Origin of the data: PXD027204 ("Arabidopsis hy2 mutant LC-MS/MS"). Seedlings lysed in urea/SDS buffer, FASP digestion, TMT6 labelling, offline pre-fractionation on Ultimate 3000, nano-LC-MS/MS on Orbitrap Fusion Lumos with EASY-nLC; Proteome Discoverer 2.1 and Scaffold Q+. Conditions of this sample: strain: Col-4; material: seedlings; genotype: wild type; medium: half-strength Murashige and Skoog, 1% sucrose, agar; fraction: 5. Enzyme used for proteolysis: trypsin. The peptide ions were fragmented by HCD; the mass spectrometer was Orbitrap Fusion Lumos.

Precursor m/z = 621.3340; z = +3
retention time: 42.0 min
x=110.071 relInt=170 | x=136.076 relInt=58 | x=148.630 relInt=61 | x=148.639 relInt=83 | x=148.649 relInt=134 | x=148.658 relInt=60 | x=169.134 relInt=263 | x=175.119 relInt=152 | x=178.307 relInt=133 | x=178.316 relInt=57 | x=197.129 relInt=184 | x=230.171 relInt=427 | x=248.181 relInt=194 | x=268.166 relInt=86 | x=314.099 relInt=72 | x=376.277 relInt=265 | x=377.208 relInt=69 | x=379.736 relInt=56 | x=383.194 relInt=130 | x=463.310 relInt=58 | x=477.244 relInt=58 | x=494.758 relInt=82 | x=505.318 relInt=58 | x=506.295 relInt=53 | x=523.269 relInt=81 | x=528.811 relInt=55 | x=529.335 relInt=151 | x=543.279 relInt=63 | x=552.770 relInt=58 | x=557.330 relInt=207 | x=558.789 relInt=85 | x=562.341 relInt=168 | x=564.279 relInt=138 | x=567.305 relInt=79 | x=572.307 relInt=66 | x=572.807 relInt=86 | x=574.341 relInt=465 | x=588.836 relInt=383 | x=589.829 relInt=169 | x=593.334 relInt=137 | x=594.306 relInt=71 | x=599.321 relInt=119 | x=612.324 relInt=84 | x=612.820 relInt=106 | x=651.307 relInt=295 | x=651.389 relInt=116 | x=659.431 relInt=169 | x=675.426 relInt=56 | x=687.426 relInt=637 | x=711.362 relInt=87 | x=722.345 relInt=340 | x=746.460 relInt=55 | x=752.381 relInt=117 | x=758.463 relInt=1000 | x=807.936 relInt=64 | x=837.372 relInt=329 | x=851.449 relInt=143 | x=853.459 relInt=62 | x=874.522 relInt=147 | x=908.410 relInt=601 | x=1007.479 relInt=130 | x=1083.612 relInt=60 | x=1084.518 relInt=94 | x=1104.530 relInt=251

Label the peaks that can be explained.
169.134: int. PV-CO, 175.119: y1, 197.129: int. PV, 230.171: cleaved tag, 268.166: int. APV, 383.194: int. PVAD, 477.244: y4, 552.770: y11++, 564.279: y5, 574.341: b4, 651.307: y6, 659.431: a5, 687.426: b5, 722.345: y7, 758.463: b6, 837.372: y8, 908.410: y9, 1007.479: y10, 1104.530: y11

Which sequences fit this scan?
(+229.16)-TVSGIAPVADASSSQSR [99%]